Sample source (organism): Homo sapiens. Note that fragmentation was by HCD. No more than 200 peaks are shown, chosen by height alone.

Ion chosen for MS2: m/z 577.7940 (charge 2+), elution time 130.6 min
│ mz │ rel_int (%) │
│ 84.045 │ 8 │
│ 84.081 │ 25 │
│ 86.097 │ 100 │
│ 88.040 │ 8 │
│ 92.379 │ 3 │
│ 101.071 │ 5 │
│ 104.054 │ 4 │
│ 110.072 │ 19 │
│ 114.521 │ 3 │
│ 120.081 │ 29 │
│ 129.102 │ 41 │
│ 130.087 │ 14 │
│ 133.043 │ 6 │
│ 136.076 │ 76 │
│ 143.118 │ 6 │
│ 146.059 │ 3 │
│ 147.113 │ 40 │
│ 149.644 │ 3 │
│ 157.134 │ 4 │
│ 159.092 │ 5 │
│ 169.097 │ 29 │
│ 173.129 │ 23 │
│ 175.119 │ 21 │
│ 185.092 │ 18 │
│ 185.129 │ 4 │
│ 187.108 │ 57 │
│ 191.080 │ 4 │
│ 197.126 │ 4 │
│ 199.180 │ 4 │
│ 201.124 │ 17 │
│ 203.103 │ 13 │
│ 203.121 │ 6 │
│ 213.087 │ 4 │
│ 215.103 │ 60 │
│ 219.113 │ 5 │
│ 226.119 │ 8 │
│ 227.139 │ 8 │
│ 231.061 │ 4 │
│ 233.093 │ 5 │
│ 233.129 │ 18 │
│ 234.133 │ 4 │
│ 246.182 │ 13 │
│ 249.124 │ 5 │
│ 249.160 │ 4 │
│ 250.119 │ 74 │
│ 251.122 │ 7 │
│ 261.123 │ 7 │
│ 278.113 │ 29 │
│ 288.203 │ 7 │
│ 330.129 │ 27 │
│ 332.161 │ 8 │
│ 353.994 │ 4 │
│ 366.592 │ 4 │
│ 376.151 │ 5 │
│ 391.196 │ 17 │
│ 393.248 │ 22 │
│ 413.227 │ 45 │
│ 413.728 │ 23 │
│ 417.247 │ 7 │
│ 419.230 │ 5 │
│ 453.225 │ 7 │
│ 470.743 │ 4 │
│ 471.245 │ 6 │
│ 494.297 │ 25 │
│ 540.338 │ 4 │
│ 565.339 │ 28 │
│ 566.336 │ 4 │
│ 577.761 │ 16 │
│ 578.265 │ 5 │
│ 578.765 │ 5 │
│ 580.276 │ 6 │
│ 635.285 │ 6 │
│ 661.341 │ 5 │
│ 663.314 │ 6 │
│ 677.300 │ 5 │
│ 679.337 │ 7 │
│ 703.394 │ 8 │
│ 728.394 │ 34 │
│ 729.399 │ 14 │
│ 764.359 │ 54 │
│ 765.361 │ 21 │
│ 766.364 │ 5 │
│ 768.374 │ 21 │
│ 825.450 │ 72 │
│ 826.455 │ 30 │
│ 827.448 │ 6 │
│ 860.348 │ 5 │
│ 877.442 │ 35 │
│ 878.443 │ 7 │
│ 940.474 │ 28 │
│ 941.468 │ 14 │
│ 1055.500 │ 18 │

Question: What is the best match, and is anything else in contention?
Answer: VDDPYATFVK [0.90]

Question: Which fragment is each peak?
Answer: [(147.113, "y1"), (246.182, "y2"), (393.248, "y3"), (494.297, "y4"), (565.339, "y5"), (728.394, "y6"), (825.450, "y7"), (413.227, "y7(2+)"), (940.474, "y8"), (470.743, "y8(2+)"), (1055.500, "y9"), (215.103, "b2"), (330.129, "b3"), (129.102, "y1-18"), (130.087, "y1-17"), (187.108, "a2"), (185.092, "internal DP-28"), (213.087, "internal DP"), (231.061, "internal DD"), (233.129, "internal PY-28"), (249.124, "internal TF"), (261.123, "internal PY"), (332.161, "internal PYA"), (376.151, "internal DPY"), (419.230, "internal ATFV"), (580.276, "internal PYATF"), (84.081, "imm K-17"), (88.040, "imm D"), (120.081, "imm F"), (136.076, "imm Y"), (234.133, "internal PY-28 M+1"), (413.728, "y7(2+) M+1"), (729.399, "y6 M+1"), (826.455, "y7 M+1")]

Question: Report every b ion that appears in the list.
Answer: b2 and b3.